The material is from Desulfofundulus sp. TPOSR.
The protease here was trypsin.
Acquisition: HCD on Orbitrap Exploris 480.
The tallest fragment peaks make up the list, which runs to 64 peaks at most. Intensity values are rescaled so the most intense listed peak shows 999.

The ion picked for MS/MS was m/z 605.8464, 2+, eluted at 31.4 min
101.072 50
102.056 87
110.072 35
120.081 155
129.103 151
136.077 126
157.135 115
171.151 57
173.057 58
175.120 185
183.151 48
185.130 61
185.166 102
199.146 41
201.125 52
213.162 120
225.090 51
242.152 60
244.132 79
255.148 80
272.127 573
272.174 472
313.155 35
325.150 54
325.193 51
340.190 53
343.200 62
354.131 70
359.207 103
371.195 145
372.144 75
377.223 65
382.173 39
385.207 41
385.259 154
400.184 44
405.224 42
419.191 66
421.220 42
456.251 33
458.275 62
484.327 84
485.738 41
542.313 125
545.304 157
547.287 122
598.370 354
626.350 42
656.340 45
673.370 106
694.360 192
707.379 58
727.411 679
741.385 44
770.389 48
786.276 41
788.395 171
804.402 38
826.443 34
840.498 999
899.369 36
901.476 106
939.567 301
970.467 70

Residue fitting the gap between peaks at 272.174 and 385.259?
The spacing of 113.085 matches leucine or isoleucine (L/I), whose residue mass is 113.084.

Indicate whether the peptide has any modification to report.
No modifications to list.

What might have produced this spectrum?
GDVLVENVIPR
Reliability: 99%

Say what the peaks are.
[(175.120, "y1+"), (272.174, "y2+"), (385.259, "y3+"), (484.327, "y4+"), (598.370, "y5+"), (727.411, "y6+"), (939.567, "y8+"), (173.057, "b2+"), (272.127, "b3+"), (385.207, "b4+"), (826.443, "b8+"), (255.148, "y2-NH3+"), (244.132, "a3+"), (456.251, "int(LVEN)"), (102.056, "imm(E)")]

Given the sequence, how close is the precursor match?
theoretical_mz=605.8431; error=+5.4 ppm.